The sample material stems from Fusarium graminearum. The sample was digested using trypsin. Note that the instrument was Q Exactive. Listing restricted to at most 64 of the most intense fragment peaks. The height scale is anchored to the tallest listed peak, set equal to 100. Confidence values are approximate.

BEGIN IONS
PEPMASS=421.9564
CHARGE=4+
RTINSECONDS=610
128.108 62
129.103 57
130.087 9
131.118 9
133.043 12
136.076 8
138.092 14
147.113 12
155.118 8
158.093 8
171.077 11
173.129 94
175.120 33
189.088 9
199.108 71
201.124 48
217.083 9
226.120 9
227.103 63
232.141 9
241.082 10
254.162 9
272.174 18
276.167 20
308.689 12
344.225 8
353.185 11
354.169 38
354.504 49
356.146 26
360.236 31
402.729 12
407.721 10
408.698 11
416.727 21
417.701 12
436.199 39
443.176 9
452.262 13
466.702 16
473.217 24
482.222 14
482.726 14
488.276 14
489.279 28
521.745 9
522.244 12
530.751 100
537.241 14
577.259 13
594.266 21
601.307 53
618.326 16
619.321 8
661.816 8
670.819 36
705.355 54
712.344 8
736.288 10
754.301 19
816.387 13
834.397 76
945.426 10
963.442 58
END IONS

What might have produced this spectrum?
TDKPRPHVC[Carbamidomethyl]GTC[Carbamidomethyl]TR - 0.99

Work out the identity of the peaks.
[(133.043, "immonium C(cam)"), (158.093, "y1-NH3+"), (175.120, "y1+"), (189.088, "a2+"), (217.083, "b2+"), (276.167, "y2+"), (407.721, "b7-H2O++"), (416.727, "b7++"), (417.701, "precursor-NH3++++"), (436.199, "y3+"), (537.241, "y4+"), (594.266, "y5+"), (661.816, "y11-H2O++"), (670.819, "y11++"), (736.288, "y6-H2O+"), (754.301, "y6+")]
Likely interfering peptide: VTPEESEEGRK [z=3] - y1+ 147.113, b2+ 201.124, y3+ 360.236, y4+ 489.279, y5+ 618.326, y6+ 705.355, y7+ 834.397, y8+ 963.442